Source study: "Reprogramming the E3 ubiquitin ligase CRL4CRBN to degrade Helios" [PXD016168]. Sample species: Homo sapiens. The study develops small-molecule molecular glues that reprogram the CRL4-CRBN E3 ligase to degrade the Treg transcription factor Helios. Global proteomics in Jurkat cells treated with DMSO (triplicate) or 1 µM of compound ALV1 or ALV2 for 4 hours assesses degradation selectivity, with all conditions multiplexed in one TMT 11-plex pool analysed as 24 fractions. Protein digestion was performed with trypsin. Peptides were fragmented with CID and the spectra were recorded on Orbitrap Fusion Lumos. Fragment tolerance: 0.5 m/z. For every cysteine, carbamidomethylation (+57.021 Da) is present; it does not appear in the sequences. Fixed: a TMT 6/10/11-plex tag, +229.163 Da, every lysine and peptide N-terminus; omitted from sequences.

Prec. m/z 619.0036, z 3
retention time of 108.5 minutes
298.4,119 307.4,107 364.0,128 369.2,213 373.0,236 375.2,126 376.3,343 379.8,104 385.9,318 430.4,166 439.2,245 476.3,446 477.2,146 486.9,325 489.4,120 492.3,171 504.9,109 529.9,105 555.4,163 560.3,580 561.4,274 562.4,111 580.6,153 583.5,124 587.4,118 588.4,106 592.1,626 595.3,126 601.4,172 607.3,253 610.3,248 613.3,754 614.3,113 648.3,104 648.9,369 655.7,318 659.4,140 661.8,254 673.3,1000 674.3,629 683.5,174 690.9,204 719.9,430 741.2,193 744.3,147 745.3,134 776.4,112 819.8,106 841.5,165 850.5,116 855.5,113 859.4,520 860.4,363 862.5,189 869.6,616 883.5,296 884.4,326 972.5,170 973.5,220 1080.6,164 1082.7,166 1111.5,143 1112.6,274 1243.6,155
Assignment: NTDLPLLDMHTVTR
How sure: high
Molecular formula: C77[13C]4H136N21[15N]O25S
Precursor error: +0.9 ppm
Intensity explained: 45%
Protein match: GRIP and coiled-coil domain-containing protein 2 (GCC2, Q8IWJ2)
Location: 1499-1512
Order taken from the database: T2-D3, V12-R14
Peak identities: 375.2 (y3) | 476.3 (y4) | 613.3 (y5) | 307.4 (y5(2+)) | 744.3 (y6) | 859.4 (y7) | 430.4 (y7(2+)) | 972.5 (y8) | 486.9 (y8(2+)) | 592.1 (y10(2+)) | 648.3 (y11(2+)) | 504.9 (y13(3+)) | 560.3 (b3) | 673.3 (b4) | 385.9 (b5(2+)) | 883.5 (b6) | 741.2 (b11(2+)) | 595.3 (y5-18) | 855.5 (a6) | 477.2 (y4 isotope) | 561.4 (b3 isotope) | 614.3 (y5 isotope) | 860.4 (y7 isotope)